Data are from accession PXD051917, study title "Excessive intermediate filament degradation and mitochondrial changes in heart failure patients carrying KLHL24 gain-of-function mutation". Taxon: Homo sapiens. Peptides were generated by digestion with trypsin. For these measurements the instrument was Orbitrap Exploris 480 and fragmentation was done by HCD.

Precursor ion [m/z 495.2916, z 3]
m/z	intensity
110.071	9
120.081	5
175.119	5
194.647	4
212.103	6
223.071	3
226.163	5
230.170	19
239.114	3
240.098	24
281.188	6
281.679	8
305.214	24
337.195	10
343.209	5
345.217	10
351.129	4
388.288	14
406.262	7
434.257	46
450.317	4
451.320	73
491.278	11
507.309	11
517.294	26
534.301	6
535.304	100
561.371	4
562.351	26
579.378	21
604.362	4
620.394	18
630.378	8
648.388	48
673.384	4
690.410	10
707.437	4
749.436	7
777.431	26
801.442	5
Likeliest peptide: (tmtpro)-ETLEQQK(tmtpro) [98%]
Mods: a TMTpro tag on the N-terminus and a TMTpro tag on K7
Formula: C52[13C]14H112N12[15N]4O21
Theoretical neutral mass: 1482.8539 Da
Precursor mass error: -0.6 ppm
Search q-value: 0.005
Protein match: Coatomer subunit alpha (COPA, P53621)
Organism: Homo sapiens
Ion assignments: y1^2 at 226.163, y2-NH3^2 at 281.679, cleaved tag at 305.214, a1 at 406.262, b1 at 434.257, y1 at 451.320, a2 at 507.309, b2-H2O at 517.294, b2 at 535.304, y2-H2O at 561.371, y2-NH3 at 562.351, y2 at 579.378, a3 at 620.394, b3-H2O at 630.378, b3 at 648.388, y3-NH3 at 690.410, y3 at 707.437, a4 at 749.436, b4 at 777.431